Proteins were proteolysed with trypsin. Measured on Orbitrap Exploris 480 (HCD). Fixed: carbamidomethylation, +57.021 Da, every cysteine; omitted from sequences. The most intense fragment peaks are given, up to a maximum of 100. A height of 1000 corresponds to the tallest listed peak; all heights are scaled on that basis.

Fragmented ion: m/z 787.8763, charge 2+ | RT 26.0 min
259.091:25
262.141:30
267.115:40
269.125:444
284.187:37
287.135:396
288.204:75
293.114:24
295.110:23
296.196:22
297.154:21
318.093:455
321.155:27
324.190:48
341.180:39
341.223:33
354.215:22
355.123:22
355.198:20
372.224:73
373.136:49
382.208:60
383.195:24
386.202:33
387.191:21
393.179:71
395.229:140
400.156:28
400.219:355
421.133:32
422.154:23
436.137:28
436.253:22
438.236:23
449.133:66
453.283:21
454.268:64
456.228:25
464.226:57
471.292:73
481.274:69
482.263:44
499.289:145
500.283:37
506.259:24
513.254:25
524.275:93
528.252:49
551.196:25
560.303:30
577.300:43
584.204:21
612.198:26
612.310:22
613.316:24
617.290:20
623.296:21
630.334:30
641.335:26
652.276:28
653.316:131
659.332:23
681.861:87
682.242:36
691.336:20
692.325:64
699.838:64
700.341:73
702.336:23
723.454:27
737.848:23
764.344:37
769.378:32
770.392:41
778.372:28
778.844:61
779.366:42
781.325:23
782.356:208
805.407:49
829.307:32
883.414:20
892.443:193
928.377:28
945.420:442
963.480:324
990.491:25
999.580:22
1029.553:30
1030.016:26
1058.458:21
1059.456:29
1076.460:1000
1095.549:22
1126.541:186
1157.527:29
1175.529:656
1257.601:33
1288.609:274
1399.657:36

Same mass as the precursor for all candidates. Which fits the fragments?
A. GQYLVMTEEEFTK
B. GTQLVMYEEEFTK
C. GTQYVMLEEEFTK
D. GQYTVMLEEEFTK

B

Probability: 99%
Peak annotations: {"internal EE": 259.091, "internal MY-CO": 267.115, "b3-H2O": 269.125, "b3": 287.135, "internal YE": 293.114, "internal MY": 295.110, "a4": 372.224, "b4-H2O": 382.208, "b4-NH3": 383.195, "y3": 395.229, "b4": 400.219, "internal YEE": 422.154, "a5": 471.292, "b5-H2O": 481.274, "b5-NH3": 482.263, "b5": 499.289, "y4-H2O": 506.259, "y4": 524.275, "internal YEEE": 551.196, "b6": 630.334, "y5": 653.316, "y11-H2O++": 699.838, "y11-H2O++ iso1": 700.341, "y6-H2O": 764.344, "parent-NH3++": 779.366, "y6": 782.356, "y7": 945.420, "y8-H2O": 1058.458, "y8": 1076.460, "y9-H2O": 1157.527, "y9": 1175.529, "y10": 1288.609, "y11-NH3": 1399.657}
Probable co-eluting peptide: SDDMYASIDLAMDK (2+), giving y2 262.141, b3 318.093, y3 393.179, b4 449.133, y5 577.300, b5 612.198, y6 692.325, y7 805.407, y8 892.443, y9 963.480, y10 1126.541